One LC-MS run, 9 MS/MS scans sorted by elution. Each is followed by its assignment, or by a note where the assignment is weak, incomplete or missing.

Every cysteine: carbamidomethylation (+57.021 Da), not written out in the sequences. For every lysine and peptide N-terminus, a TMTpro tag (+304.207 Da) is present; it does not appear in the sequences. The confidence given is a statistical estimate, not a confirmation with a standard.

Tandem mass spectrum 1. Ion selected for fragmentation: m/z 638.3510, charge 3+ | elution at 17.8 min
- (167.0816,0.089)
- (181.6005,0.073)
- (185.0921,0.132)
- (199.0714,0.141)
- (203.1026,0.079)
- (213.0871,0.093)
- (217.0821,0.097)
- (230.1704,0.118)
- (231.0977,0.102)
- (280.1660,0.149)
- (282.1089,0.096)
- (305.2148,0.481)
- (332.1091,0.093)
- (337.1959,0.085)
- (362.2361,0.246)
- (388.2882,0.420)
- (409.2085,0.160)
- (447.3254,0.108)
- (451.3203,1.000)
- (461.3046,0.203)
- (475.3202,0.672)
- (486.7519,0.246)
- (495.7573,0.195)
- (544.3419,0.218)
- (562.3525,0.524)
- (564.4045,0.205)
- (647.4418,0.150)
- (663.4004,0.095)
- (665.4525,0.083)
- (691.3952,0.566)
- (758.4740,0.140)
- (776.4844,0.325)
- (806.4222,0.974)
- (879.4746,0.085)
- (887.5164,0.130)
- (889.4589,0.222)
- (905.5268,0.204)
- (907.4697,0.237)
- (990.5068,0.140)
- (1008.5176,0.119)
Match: GLSEDTTEET(-18.01)LK
Probability: 0.70
Alternative assignments: GLSEDTTEE(-18.01)TLK (0.20)
The site of the modification is ambiguous.
Peak labels (top candidate): int. ET(-18.01)-CO at 185.09, int. SE-H2O at 199.07, int. TT at 203.10, int. ET(-18.01) at 213.09, int. SE at 217.08, int. TE at 231.10, cleaved tag at 305.21, int. SED at 332.11, b1 at 362.24, a2 at 447.33, y1 at 451.32, b2 at 475.32, b3-H2O at 544.34, b3 at 562.35, y2 at 564.40, y3 at 647.44, a4 at 663.40, b4 at 691.40, y4-H2O at 758.47, y4 at 776.48, b5 at 806.42, a6 at 879.47, y5-H2O at 887.52, b6-H2O at 889.46, y5 at 905.53, b6 at 907.47, b7-H2O at 990.51, b7 at 1008.52

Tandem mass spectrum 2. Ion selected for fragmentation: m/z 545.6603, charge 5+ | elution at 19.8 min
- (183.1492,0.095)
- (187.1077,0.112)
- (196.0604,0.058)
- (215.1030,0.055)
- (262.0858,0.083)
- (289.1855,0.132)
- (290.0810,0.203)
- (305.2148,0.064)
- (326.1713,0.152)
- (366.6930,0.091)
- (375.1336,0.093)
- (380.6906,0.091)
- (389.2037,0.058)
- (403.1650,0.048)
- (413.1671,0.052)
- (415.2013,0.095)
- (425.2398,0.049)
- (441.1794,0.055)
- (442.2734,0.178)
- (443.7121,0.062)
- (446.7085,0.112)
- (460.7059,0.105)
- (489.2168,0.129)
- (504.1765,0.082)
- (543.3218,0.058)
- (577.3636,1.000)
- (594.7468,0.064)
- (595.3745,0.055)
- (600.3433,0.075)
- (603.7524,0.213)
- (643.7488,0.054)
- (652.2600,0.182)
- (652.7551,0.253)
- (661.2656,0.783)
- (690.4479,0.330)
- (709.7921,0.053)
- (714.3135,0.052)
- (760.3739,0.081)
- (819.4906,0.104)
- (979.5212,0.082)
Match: HTGCCGDNDPIDVCEIGS(-18.01)K
Probability: 0.85
Peak labels: int. DV-CO at 187.11, int. DV at 215.10, int. CE-CO at 262.09, y3(2+) at 289.19, int. CE at 290.08, cleaved tag at 305.21, int. DPI at 326.17, int. DVC at 375.13, b4(2+) at 380.69, int. CEI at 403.17, int. PIDV at 425.24, b1 at 442.27, b5(2+) at 460.71, b6(2+) at 489.22, int. DVCE at 504.18, b2 at 543.32, y3 at 577.36, b8-H2O(2+) at 594.75, b3 at 600.34, b8(2+) at 603.75, b9-H2O(2+) at 652.26, b9-NH3(2+) at 652.76, b9(2+) at 661.27, y4 at 690.45, b10(2+) at 709.79, int. PIDVCE at 714.31, b4 at 760.37, y5 at 819.49, y6 at 979.52

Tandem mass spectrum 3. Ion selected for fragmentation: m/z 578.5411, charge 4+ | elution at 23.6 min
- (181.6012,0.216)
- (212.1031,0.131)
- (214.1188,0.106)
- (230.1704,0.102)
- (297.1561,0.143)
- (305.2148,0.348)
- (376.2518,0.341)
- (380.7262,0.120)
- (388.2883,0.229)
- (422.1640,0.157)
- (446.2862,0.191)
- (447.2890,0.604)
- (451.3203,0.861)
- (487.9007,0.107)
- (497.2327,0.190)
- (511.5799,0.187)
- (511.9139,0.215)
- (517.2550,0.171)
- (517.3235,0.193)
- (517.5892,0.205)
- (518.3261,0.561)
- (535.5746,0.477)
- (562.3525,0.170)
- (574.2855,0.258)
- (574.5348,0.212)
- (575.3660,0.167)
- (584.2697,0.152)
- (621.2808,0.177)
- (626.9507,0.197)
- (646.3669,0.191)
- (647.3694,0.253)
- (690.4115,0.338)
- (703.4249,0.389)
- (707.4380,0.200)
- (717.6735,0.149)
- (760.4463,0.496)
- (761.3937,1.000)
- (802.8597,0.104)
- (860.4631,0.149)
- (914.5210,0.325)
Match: AAAEDVNVTFEDQQK + a calcium ion in place of two protons (+37.947 Da) (site open)
Probability: 0.40
Peak labels: cleaved tag at 305.21, b1 at 376.25, b2 at 447.29, y1 at 451.32, b3 at 518.33, y2-NH3 at 562.35, precursor-NH3(4+) at 574.29, precursor-NH3(4+)+i at 574.53, b4 at 647.37, y3-NH3 at 690.41, y3 at 707.44

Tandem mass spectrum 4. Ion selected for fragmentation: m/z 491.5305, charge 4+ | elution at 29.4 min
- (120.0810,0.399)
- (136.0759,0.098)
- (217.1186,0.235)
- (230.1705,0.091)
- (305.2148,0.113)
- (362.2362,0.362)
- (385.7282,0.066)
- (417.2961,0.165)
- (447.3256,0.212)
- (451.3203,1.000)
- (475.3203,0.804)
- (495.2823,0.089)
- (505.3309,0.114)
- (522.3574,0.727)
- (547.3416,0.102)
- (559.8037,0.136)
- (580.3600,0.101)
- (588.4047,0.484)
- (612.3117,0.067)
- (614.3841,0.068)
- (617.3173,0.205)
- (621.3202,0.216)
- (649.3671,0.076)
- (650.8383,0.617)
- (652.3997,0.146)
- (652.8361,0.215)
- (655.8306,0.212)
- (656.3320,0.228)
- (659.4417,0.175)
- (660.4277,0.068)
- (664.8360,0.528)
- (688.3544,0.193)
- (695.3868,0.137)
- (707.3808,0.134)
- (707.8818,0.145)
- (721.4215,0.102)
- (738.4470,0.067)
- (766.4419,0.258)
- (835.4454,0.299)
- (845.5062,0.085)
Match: GILAADESTGSIAK, carrying a sodium ion in place of a proton (+21.982 Da) at an undetermined site
Probability: 0.90
Peak labels: cleaved tag at 305.21, b1 at 362.24, a2 at 447.33, y1 at 451.32, b2 at 475.32, y2-NH3 at 505.33, y2 at 522.36, y8(2+) at 559.80, b3 at 588.40, y9(2+) at 617.32, y10(2+) at 652.84, b4 at 659.44, y11(2+) at 688.35, b6 at 845.51

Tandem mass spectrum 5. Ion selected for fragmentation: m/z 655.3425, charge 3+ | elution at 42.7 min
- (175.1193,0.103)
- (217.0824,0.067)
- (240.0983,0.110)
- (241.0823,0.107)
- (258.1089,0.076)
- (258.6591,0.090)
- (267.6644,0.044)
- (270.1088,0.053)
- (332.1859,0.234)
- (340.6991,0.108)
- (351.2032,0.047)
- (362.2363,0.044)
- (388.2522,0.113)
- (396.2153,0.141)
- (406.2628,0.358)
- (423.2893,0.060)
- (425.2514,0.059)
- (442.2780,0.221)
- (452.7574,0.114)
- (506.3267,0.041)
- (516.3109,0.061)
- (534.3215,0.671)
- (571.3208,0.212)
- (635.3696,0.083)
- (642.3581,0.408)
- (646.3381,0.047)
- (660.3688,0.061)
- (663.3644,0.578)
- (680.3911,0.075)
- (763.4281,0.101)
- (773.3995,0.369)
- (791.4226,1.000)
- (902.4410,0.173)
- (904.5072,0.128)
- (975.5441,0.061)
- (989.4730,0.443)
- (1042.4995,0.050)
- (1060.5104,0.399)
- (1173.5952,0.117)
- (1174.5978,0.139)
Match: TQEQLASEMAELT(-18.01)AR
Probability: 0.85
Peak labels: y1 at 175.12, int. SE at 217.08, int. QE-H2O at 240.10, int. QE at 258.11, b1 at 406.26, y4-NH3 at 425.25, y4 at 442.28, a2 at 506.33, b2-H2O at 516.31, b2 at 534.32, y5 at 571.32, a3 at 635.37, y6 at 642.36, b3-NH3 at 646.34, b3 at 663.36, a4 at 763.43, y7 at 773.40, b4 at 791.42, y8 at 902.44, b5 at 904.51, b6 at 975.54, y9 at 989.47, y10-H2O at 1042.50, y10 at 1060.51, y11 at 1173.60, b8-NH3 at 1174.60

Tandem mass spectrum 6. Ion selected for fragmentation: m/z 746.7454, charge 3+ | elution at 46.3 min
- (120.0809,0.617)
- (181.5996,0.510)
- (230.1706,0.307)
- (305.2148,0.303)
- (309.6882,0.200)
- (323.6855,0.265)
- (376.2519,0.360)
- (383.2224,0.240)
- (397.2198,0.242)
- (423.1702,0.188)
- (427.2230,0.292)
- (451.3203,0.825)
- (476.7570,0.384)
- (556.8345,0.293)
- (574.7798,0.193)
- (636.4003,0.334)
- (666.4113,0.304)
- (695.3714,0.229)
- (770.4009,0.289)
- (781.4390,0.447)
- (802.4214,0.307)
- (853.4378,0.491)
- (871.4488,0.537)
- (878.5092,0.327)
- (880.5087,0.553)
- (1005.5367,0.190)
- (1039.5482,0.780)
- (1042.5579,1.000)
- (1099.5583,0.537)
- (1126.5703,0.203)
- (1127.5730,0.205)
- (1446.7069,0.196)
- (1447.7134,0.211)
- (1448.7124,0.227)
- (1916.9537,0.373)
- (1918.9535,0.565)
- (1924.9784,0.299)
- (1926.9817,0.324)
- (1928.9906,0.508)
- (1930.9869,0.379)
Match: AYSGSQIDILIDQGK + a sodium ion in place of a proton (+21.982 Da) (site open)
Probability: 0.30
Peak labels: cleaved tag at 305.21, b1 at 376.25, y1 at 451.32, y7(2+) at 556.83, y3 at 636.40, b5 at 770.40, b8 at 1126.57, b8+i at 1127.57

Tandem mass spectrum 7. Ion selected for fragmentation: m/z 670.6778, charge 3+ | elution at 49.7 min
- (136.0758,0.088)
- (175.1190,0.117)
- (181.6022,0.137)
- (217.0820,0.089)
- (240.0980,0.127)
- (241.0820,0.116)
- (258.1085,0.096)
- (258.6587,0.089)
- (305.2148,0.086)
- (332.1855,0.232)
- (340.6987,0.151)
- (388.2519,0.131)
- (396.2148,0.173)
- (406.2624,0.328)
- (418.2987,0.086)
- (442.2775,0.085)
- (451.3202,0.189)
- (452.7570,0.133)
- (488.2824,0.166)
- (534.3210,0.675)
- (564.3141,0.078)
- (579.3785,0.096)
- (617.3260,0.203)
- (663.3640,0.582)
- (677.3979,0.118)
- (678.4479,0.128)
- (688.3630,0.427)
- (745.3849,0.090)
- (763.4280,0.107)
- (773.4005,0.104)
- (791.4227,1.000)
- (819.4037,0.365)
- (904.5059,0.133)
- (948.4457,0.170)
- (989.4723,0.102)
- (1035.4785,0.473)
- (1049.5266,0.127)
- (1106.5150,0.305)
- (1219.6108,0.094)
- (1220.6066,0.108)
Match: TQEQLASEMAELT(+27.99)AR
Probability: 0.85
Peak labels: y1 at 175.12, int. SE at 217.08, int. QE-H2O at 240.10, int. QE at 258.11, cleaved tag at 305.21, b1 at 406.26, y4 at 488.28, b2 at 534.32, y5 at 617.33, b3 at 663.36, y6 at 688.36, a4 at 763.43, b4 at 791.42, y7 at 819.40, b5 at 904.51, y8 at 948.45, y9 at 1035.48, y10 at 1106.52, y11 at 1219.61, y11+i at 1220.61

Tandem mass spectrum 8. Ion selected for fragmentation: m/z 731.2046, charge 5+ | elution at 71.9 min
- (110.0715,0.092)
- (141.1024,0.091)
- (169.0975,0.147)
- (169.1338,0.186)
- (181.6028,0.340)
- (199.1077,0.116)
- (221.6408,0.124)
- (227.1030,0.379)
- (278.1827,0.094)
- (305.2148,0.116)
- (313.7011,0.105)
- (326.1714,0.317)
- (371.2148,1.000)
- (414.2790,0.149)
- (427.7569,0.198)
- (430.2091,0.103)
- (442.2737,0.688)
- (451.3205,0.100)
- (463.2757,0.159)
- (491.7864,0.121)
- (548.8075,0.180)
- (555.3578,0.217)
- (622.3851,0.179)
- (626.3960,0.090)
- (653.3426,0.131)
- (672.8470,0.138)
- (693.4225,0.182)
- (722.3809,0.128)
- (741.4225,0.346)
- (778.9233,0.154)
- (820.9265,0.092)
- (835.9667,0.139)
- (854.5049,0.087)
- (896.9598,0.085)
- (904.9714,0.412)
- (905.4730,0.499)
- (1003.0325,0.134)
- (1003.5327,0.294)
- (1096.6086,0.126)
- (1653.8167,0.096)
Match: HIADLAGNPEVILPVPAFNVINGGSHAGNK with a sodium ion in place of a proton (+21.982 Da) (unlocalised)
Probability: 0.40
Peak labels: Imm-H at 110.07, int. PA-CO at 141.10, int. PA at 169.10, b1(2+) at 221.64, b2(2+) at 278.18, cleaved tag at 305.21, b3(2+) at 313.70, b4(2+) at 371.21, a1 at 414.28, b5(2+) at 427.76, int. PAFN at 430.21, b1 at 442.27, y1 at 451.32, b6(2+) at 463.28, b7(2+) at 491.79, b8(2+) at 548.81, b2 at 555.36, y3 at 622.39, b3 at 626.40, b10(2+) at 672.85, y4 at 693.42, b11(2+) at 722.38, b4 at 741.42, b12(2+) at 778.92, b5 at 854.50, b8 at 1096.61

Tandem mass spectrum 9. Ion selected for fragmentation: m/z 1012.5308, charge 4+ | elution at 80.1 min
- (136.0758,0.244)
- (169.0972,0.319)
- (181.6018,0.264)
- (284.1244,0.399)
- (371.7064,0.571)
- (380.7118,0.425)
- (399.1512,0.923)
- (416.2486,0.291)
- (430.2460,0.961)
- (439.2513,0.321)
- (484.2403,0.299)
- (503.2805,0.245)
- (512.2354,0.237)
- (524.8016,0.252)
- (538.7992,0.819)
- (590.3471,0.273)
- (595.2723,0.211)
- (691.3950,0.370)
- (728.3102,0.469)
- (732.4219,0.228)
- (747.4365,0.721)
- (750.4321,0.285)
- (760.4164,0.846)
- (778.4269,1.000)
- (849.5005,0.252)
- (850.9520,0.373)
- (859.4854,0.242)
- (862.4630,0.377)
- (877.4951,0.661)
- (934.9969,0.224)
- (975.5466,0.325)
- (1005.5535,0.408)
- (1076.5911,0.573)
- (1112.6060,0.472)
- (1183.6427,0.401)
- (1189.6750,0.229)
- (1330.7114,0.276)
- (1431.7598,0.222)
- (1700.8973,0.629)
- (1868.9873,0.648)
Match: GS(+27.99)ITSVQAIYVPADDLTDPAPATTFAHLDATTVLSR
Probability: 0.35
Peak labels: Imm-Y at 136.08, int. PA at 169.10, int. PAD at 284.12, int. PADD at 399.15, int. PADDL at 512.24, b3 at 590.35, b4 at 691.40, y7 at 747.44, a5 at 750.43, b5-H2O at 760.42, b5 at 778.43, a6 at 849.50, y16(2+) at 850.95, b6-H2O at 859.49, y8 at 862.46, b6 at 877.50, y18(2+) at 935.00, y9 at 975.55, b7 at 1005.55, b8 at 1076.59, y10 at 1112.61, y11 at 1183.64, b9 at 1189.68, y12 at 1330.71, y13 at 1431.76, y16 at 1700.90, y18 at 1868.99

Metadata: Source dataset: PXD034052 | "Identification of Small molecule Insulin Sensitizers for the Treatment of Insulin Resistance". Organism(s): Mus musculus. The study develops a luminescence-based high-throughput assay for GLUT4 translocation and identifies a small-molecule insulin sensitizer that acts through Unc119 proteins, independently of PPAR. Proteomics samples were TMTpro 16-plex labelled, pooled and fractionated, so each run holds a mix of conditions. Sample details: multiplex: pooled TMTpro-16plex channels of mixed experimental conditions. Digestion enzyme: trypsin. Acquired on Orbitrap Eclipse with HCD.